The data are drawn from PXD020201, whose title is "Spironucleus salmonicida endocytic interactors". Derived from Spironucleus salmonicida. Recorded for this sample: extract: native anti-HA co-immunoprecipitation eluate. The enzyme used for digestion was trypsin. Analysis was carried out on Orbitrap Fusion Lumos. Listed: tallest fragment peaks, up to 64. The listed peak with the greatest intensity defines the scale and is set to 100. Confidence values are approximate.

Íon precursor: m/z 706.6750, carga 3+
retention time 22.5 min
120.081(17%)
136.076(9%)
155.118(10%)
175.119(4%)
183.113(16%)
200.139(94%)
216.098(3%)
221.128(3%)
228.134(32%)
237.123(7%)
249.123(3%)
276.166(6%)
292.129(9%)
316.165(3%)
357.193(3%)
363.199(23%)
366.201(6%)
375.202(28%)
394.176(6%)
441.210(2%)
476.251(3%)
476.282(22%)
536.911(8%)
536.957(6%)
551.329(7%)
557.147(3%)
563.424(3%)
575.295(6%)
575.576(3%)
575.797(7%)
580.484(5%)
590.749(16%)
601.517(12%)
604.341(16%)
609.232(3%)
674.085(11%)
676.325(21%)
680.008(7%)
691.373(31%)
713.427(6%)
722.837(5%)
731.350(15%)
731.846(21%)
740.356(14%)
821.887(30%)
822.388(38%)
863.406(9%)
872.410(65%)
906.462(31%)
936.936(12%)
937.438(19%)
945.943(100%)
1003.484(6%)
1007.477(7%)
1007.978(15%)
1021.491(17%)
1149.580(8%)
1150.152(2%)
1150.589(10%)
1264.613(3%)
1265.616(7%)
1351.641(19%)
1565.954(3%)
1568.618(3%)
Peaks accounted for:
m/z 120.081: imm(F)
m/z 136.076: imm(Y)
m/z 175.119: y1
m/z 200.139: a2
m/z 216.098: QS internal
m/z 221.128: FT-CO internal
m/z 228.134: b2
m/z 249.123: FT internal
m/z 276.166: y2
m/z 292.129: YQ internal
m/z 357.193: b3-H2O
m/z 363.199: y3
m/z 375.202: b3
m/z 476.251: b4
m/z 476.282: y4
m/z 575.295: y10++
m/z 575.797: y10++ isotope
m/z 604.341: y5
m/z 676.325: y12++
m/z 691.373: y6
m/z 731.350: y13-H2O++
m/z 731.846: y13-NH3++
m/z 740.356: y13++
m/z 863.406: y15-H2O++
m/z 872.410: y15++
m/z 906.462: y8
m/z 936.936: y16-H2O++
m/z 937.438: y16-NH3++
m/z 945.943: y16++
m/z 1003.484: y9-H2O
m/z 1021.491: y9
m/z 1149.580: y10
m/z 1150.589: y10 isotope
m/z 1264.613: y11
m/z 1351.641: y12
Sequence: NLFTYQSDKDSQSQISTR - firm
Mods: none; Share of listed intensity explained: 73%; Cleavages seen: 15 of 17; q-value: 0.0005; Taxon: Spironucleus salmonicida; Neutral mass: 2117.003 Da